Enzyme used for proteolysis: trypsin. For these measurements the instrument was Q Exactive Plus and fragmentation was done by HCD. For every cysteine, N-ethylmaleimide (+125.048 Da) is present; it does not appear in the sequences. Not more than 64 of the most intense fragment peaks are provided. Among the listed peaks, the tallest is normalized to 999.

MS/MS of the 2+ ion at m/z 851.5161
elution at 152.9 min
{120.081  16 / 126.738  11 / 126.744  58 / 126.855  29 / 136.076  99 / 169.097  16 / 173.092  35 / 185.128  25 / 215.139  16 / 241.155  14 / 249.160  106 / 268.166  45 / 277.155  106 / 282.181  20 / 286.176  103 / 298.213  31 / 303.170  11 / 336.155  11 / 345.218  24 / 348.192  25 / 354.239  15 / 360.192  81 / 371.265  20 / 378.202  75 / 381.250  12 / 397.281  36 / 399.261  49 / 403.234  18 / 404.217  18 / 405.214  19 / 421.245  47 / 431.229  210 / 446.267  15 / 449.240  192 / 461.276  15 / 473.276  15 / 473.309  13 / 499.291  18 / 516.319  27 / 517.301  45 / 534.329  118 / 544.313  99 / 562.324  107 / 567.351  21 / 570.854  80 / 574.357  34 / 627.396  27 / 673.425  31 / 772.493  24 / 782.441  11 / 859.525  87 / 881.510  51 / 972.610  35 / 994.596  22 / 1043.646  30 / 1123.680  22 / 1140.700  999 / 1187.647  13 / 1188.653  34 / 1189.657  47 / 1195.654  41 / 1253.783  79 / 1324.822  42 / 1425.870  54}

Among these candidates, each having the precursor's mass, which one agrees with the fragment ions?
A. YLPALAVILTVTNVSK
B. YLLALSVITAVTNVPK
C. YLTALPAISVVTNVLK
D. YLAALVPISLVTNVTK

Option C: YLTALPAISVVTNVLK.

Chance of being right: 0.99
Peak labels:
473.309  y4
574.357  y5 +T
673.425  y6 +V
772.493  y7 +V
859.525  y8 +S
972.610  y9 +I
1043.646  y10 +A
1140.700  y11 +P
570.854  y11^2
1253.783  y12 +L
627.396  y12^2
1324.822  y13 +A
1425.870  y14 +T
277.155  b2 +YL
378.202  b3 +T
449.240  b4 +A
562.324  b5 +L
1123.680  y11-NH3
360.192  b3-H2O
431.229  b4-H2O
544.313  b5-H2O
249.160  a2
421.245  a4
534.329  a5
169.097  int PA
173.092  int TA
185.128  int AL
215.139  int LT
268.166  int LTA-H2O
282.181  int ALP
286.176  int LTA
399.261  int LTAL
567.351  int PAISVV
136.076  imm Y